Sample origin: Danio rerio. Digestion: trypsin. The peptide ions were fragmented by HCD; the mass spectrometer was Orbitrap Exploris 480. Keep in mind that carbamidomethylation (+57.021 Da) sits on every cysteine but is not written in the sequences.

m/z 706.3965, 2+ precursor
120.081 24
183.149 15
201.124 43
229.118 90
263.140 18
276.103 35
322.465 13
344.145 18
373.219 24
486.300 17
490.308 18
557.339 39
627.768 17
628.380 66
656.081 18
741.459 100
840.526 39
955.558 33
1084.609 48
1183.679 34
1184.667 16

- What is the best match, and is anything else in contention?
  1) VEVEDVIAAIRPT (99%)

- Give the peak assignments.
  201.12,a2
229.12,b2
344.15,internal-VED
373.22,y3
486.30,y4
557.34,y5
628.38,y6
741.46,y7
840.53,y8
955.56,y9
1084.61,y10
1183.68,y11

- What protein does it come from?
  Selenocysteine lyase isoform X1 (scly, A0AC58JRM4), residues 181 to 193.

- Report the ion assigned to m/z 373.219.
  The annotation at m/z 373.219 is y3, which stands for the last 3 residues (RPT), charge 1+.

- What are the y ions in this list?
  y3, y4, y5, y6, y7, y8, y9, y10 and y11.